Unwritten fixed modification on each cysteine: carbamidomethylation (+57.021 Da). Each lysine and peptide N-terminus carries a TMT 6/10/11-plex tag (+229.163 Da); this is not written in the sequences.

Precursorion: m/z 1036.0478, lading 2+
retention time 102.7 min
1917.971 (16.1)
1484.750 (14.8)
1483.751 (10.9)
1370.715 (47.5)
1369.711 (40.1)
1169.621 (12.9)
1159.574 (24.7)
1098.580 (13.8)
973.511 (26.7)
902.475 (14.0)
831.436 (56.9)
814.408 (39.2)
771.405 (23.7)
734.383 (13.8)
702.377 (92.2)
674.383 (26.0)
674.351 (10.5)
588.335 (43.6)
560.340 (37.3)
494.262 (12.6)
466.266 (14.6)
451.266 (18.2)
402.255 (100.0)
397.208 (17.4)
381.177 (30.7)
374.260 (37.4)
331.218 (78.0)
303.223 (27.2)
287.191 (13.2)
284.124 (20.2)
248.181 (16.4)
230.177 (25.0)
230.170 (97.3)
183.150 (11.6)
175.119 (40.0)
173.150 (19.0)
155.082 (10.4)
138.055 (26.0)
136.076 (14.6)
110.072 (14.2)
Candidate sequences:
1. TAWNPLGEAAPPGELYR | 0.99
PTMs: only the fixed ones
Monoisotopic mass: 2070.0737 Da
Bonds covered: 11 of 16
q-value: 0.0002
Protein match: HIRA-interacting protein 3 (HIRIP3, Q9BW71)
Taxon: Homo sapiens
Measured neutral mass: 2070.081 Da
Fragment matches:
m/z 136.076: imm(Y)
m/z 155.082: internal PG
m/z 175.119: y1
m/z 230.170: intact tag
m/z 284.124: internal PGE
m/z 303.223: a1
m/z 331.218: b1
m/z 374.260: a2
m/z 381.177: internal PPGE
m/z 397.208: internal PLGE
m/z 402.255: b2
m/z 451.266: y3
m/z 494.262: internal PPGEL
m/z 560.340: a3
m/z 588.335: b3
m/z 674.383: a4
m/z 702.377: b4
m/z 734.383: y6
m/z 814.408: y7-NH3
m/z 831.436: y7
m/z 902.475: y8
m/z 973.511: y9
m/z 1098.580: b8
m/z 1159.574: y11
m/z 1169.621: b9
m/z 1369.711: y13
m/z 1370.715: y13 13C
m/z 1483.751: y14
m/z 1484.750: y14 13C

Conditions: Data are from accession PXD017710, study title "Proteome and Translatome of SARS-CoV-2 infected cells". Derived from Homo sapiens. Sample details: run type: fraction series; material: cells; fraction: 5. For digestion, trypsin was used. Instrument: Q Exactive HF; fragmentation: HCD.